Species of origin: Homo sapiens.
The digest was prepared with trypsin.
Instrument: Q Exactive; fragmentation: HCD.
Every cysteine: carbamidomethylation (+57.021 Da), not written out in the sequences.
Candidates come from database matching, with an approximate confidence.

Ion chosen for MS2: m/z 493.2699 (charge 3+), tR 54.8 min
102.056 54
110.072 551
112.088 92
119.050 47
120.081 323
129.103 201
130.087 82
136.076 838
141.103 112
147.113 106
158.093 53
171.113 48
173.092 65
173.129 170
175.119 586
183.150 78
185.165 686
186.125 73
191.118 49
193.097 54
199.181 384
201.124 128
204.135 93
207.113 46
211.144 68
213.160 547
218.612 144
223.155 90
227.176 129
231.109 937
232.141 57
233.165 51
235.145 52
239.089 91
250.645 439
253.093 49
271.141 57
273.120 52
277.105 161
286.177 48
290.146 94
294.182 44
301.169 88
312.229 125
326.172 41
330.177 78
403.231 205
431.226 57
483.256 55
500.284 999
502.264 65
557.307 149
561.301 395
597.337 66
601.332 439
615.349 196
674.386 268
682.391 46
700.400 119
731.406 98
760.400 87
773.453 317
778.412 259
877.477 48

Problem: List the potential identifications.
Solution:
  SK[GG]TALYVTPLDR	90%

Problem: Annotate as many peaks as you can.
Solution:
Imm-R-NH3: 112.088
Imm-Y: 136.076
y1-NH3: 158.093
TA internal: 173.092
VT-CO internal: 173.129
y1: 175.119
PL-CO internal: 183.150
VT internal: 201.124
b3-H2O 2+: 207.113
PL internal: 211.144
y4 2+: 250.645
y2-NH3: 273.120
TAL internal: 286.177
y2: 290.146
y5 2+: 301.169
PLD internal: 326.172
b2: 330.177
y3: 403.231
b3: 431.226
y4-NH3: 483.256
y4: 500.284
b4: 502.264
b5-H2O: 597.337
y5: 601.332
b5: 615.349
y6-H2O: 682.391
y6: 700.400
b6-H2O: 760.400
b6: 778.412
b7: 877.477
Apparently also in the isolation window: LVVLGSGGVGK, charge 2, m/z 493.31; its peaks: y1 147.113, y2 204.135, b2 213.160, b3 312.229, y7 561.301, y8 674.386, y9 773.453